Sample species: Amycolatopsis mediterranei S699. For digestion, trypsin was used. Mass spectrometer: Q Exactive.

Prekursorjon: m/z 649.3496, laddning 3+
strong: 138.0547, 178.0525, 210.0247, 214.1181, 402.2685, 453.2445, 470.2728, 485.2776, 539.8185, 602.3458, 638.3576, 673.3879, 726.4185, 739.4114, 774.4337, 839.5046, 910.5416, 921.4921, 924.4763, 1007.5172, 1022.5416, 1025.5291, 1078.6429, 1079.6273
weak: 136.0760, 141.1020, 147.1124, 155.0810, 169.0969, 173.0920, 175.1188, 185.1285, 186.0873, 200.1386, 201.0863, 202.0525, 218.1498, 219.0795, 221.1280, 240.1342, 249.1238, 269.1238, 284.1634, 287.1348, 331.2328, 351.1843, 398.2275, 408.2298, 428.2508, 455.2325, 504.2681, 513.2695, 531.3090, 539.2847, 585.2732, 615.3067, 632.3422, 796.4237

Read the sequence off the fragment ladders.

The neutral mass of the precursor (m/z 649.3496, 3+) is 1945.027 Da.

y series read C-terminus first; origin at water plus a proton (19.018):
y1 147.1124: +128.0946 = K
y2 218.1498: +71.0374 = A
y3 331.2328: +113.0830 = L/I
y4 402.2685: +71.0357 = A
y5 531.3090: +129.0405 = E
y6 602.3458: +71.0368 = A
y7 673.3879: +71.0421 = A
y8 774.4337: +101.0458 = T
y9 921.4921: +147.0584 = F
y10 1022.5416: +101.0495 = T
Difference between MH+ and the last y ion: 923.49 = an unassigned stretch

Reading from the N-terminal end, the b series starts at a proton (1.007):
b? 470.2728: +469.2655 = an unassigned stretch
b? 638.3576: +168.0848 = a gap that may be A + P (this step gives no order)
b? 739.4114: +101.0538 = T
b? 796.4237: +57.0123 = G
b? 924.4763: +128.0526 = Q
b? 1025.5291: +101.0528 = T

What the steps support is [gap 469.2655][gap 168.0848]TGQTFTAAEALAK; they leave the rest open. L stands for leucine or isoleucine, which have the same mass.

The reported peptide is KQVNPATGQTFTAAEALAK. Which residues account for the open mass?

KQVN weighs 469.265, for the gap of 469.2655.
PA weighs 168.090, for the gap of 168.0848.
Whole peptide: calculated 1945.027 Da, measured 1945.027.

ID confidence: 0.99
Annotation: 141.10 -> internal PA-CO; 147.11 -> y1; 155.08 -> internal AT-H2O; 169.10 -> internal PA; 173.09 -> internal AT; 185.13 -> internal AL; 186.09 -> internal GQ; 200.14 -> y2-H2O; 201.09 -> internal AE; 214.12 -> internal VN; 218.15 -> y2; 221.13 -> internal TF-CO; 240.13 -> b2-NH3; 249.12 -> internal TF; 269.12 -> internal TGQ-H2O; 284.16 -> b5(2+); 287.13 -> internal TGQ; 331.23 -> y3; 402.27 -> y4; 453.24 -> b4-NH3; 470.27 -> b4; 504.27 -> b10-H2O(2+); 513.27 -> b10(2+); 531.31 -> y5; 602.35 -> y6; 638.36 -> b6; 673.39 -> y7; 739.41 -> b7; 774.43 -> y8; 796.42 -> b8; 921.49 -> y9; 924.48 -> b9; 1007.52 -> b10-H2O; 1022.54 -> y10; 1025.53 -> b10